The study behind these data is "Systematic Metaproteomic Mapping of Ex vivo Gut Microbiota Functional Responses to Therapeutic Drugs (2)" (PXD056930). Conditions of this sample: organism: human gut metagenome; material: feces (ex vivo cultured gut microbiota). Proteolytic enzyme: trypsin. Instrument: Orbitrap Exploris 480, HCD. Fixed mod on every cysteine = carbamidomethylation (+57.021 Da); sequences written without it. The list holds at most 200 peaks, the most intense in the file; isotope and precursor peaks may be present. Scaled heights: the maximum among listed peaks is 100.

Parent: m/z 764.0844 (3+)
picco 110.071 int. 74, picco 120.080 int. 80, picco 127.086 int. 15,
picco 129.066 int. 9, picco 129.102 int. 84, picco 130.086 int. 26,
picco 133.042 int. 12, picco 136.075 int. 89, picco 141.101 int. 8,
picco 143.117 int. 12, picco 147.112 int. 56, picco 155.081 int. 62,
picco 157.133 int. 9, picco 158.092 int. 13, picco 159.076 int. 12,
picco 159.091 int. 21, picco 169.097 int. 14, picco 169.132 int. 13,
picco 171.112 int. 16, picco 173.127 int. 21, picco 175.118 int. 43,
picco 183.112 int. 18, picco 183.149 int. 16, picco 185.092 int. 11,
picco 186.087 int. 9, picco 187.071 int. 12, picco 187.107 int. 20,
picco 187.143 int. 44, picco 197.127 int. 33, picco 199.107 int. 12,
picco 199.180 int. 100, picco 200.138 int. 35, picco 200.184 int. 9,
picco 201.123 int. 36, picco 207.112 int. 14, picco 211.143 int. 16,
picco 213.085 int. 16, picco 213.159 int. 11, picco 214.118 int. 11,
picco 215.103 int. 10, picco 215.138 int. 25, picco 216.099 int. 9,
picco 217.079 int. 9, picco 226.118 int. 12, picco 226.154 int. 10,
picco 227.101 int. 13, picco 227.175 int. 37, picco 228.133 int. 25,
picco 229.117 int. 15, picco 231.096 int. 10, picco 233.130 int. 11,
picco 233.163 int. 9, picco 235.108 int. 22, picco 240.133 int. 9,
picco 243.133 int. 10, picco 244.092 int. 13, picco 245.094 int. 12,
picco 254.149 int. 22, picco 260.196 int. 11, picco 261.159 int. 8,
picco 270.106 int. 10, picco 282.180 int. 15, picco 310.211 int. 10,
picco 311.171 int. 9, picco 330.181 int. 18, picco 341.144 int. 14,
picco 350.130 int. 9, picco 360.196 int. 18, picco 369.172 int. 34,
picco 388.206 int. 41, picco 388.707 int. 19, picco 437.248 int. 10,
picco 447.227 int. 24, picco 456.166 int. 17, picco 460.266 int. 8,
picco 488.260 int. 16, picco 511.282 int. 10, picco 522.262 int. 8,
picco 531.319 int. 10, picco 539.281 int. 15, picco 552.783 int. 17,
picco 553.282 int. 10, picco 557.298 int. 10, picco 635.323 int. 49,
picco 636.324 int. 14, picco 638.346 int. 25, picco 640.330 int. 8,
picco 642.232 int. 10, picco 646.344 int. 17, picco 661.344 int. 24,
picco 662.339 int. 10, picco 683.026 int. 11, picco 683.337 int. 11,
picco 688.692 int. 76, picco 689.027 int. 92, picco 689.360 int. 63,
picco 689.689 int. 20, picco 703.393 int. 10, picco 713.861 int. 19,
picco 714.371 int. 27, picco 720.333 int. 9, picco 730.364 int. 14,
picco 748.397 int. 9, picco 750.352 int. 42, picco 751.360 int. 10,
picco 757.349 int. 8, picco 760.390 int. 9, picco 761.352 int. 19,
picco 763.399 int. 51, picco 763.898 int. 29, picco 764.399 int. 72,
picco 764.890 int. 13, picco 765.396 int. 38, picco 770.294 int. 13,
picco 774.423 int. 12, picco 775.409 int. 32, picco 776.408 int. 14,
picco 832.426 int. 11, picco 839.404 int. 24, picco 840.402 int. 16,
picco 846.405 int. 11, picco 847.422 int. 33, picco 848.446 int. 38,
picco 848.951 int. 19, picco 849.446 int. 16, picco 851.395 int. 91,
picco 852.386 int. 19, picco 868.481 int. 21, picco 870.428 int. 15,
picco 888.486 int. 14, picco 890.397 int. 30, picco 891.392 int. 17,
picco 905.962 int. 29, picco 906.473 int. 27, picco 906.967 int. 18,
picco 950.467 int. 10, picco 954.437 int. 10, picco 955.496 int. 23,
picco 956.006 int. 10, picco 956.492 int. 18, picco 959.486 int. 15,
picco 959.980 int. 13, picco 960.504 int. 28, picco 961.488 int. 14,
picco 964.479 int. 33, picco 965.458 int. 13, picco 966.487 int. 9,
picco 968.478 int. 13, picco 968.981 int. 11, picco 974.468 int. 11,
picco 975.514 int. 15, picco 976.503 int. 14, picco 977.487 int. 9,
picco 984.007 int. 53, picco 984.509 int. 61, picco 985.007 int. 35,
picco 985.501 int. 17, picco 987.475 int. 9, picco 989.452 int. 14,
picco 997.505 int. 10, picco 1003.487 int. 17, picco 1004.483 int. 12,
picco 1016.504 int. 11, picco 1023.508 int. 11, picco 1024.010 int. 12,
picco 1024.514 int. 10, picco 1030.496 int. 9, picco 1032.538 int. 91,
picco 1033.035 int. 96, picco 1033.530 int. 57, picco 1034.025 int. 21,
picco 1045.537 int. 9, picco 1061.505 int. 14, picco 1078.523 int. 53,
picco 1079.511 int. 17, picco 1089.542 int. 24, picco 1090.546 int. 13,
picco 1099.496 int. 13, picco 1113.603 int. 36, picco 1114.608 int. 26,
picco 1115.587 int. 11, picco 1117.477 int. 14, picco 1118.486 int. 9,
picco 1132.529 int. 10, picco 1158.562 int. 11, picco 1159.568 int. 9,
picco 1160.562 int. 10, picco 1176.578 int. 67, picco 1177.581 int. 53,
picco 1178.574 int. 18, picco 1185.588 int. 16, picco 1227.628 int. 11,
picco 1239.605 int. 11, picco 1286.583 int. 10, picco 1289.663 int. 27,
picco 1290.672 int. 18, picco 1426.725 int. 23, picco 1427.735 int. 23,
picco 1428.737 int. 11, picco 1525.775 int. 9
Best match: ILPGVDGLVHISEISNDRVEK (confidence 0.99)
Formula: C100H168N28O33; Calculated mass: 2289.2329 Da; Cleavages seen: 16 of 20; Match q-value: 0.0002
Fragment ions:
H immonium: 110.071
y1-H2O: 129.102
y1-NH3: 130.086
y1: 147.112
a2: 199.180
a2 isotope: 200.184
b2: 227.175
int(PGV): 254.149
int(PGVD): 369.172
int(VHIS): 437.248
y4: 531.319
int(PGVDGL): 539.281
y5: 646.344
y19+++: 688.692
y19+++ isotope: 689.027
y19+++ 2nd isotope: 689.360
y19+++ 3rd isotope: 689.689
y12++: 713.861
y6: 760.390
y7: 847.422
y15++: 848.446
y15++ isotope: 848.951
y15++ 2nd isotope: 849.446
y16++: 905.962
y17++: 955.496
y17++ isotope: 956.006
y8: 960.504
y18++: 984.007
y18++ isotope: 984.509
y18++ 2nd isotope: 985.007
y18++ 3rd isotope: 985.501
y19++: 1032.538
y19++ isotope: 1033.035
y19++ 2nd isotope: 1033.530
y19++ 3rd isotope: 1034.025
y9: 1089.542
y9 isotope: 1090.546
y10-H2O: 1158.562
y10-H2O isotope: 1159.568
y10-H2O 2nd isotope: 1160.562
y10: 1176.578
y10 isotope: 1177.581
y10 2nd isotope: 1178.574
y11: 1289.663
y11 isotope: 1290.672
y12: 1426.725
y12 isotope: 1427.735
y12 2nd isotope: 1428.737
y13: 1525.775